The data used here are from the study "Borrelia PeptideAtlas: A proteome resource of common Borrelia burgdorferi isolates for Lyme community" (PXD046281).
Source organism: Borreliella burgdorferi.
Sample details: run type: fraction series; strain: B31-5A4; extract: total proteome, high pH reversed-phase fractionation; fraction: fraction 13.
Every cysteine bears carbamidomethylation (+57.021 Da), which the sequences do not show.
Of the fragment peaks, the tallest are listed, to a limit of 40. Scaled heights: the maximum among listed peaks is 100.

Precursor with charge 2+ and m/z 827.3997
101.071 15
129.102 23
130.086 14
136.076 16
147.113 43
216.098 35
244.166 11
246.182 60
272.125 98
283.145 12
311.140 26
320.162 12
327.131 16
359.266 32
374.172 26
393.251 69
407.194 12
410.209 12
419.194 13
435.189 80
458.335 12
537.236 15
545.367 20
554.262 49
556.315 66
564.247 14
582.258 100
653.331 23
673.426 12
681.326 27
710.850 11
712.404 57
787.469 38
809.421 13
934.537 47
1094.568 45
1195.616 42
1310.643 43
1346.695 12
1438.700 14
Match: TNQDTCFNQSVLVK
Confidence in the match: secure, 99%
Close rivals: n/a
Monoisotopic mass: 1652.7828 Da
Precursor mass error: +1.2 ppm
Share of listed intensity explained: 41%
Observed mass: 1652.785 Da
Fragment annotation: 246.182 [y2] | 934.537 [y8] | 1094.568 [y9] | 147.113 [y1] | 1310.643 [y11] | 1195.616 [y10] | 787.469 [y7] | 216.098 [b2] | 359.266 [y3] | 129.102 [y1-18] | 545.367 [y5] | 327.131 [b3-17] | 101.071 [imm Q] | 130.086 [y1-17] | 1438.700 [y12] | 673.426 [y6] | 458.335 [y4] | 710.850 [y12-18^2+]